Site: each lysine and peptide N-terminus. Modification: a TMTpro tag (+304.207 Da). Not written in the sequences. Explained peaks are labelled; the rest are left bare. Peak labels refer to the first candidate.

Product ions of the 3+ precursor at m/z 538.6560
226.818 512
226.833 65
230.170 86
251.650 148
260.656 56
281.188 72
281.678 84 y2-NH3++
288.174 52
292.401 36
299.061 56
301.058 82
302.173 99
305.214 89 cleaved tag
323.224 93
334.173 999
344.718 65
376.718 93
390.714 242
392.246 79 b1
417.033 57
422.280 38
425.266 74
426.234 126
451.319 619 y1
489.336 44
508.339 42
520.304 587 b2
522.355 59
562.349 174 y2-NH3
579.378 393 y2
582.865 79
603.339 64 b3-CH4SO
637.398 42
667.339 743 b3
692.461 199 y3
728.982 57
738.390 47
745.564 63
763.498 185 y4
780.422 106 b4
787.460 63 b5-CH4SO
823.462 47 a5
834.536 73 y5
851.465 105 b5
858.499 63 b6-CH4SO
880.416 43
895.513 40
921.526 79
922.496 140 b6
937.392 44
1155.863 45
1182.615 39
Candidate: SQM(ox)LAALQK (prob. 0.99)
Molecular formula: C58[13C]14H126N14[15N]4O20S
Mass error: -0.4 ppm
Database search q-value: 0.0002
Protein match: Peptidase, M16 family (Bd1078, Q6MNZ4)
Organism: Bdellovibrio bacteriovorus
Order taken from the database: none

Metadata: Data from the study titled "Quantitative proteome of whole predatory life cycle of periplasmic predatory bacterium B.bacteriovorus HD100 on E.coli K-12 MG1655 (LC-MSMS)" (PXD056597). The sample originates from Bdellovibrio bacteriovorus HD100. Experimental condition: strain: HD100 and K-12 MG1655; material: cell pellet; genotype: wild type; medium: Ca/HEPES buffer. Proteins were digested with trypsin. The data come from Orbitrap Fusion Lumos.